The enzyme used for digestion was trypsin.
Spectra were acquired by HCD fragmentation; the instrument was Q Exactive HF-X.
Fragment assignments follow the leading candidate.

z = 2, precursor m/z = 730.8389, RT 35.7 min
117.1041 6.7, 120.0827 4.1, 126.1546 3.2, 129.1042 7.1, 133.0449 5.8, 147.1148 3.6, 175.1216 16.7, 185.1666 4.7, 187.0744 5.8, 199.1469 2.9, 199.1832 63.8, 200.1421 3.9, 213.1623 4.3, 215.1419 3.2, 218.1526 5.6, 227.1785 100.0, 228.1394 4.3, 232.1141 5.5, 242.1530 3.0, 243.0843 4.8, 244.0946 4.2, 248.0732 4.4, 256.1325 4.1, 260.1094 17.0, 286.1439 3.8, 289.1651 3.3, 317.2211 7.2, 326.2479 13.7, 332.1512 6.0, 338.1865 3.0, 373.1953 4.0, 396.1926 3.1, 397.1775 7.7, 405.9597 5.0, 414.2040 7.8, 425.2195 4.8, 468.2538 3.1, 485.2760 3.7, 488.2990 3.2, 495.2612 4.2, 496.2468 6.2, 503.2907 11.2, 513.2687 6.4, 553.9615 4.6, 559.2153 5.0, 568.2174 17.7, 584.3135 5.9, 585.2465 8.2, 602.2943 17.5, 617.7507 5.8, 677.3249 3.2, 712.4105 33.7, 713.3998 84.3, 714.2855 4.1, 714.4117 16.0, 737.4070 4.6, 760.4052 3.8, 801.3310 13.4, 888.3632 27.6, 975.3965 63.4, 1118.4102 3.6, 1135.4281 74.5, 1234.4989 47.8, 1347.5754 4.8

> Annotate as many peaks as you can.
133.0449 imm. C(cam), 175.1216 y1, 185.1666 int LV-28, 199.1832 a2, 213.1623 int LV, 227.1785 b2, 232.1141 int VC(cam)-28, 248.0732 int C(cam)S, 260.1094 int VC(cam), 326.2479 b3, 338.1865 y2, 373.1953 int LVC(cam), 425.2195 y3, 559.2153 y9-18^2, 568.2174 y9^2, 585.2465 y4, 617.7507 y10^2, 801.3310 y6, 888.3632 y7, 975.3965 y8, 1118.4102 y9-17, 1135.4281 y9, 1234.4989 y10, 1347.5754 y11

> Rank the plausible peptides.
{"ILVC(cam)SSSEC(cam)SYR": "99%"}

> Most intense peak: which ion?
m/z 227.1785 is due to b2, that is, the first 2 residues (IL), charge 1+.

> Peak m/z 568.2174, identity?
The identity of the m/z 568.2174 peak is y9^2: the last 9 residues (CSSSECSYR), charge 2+.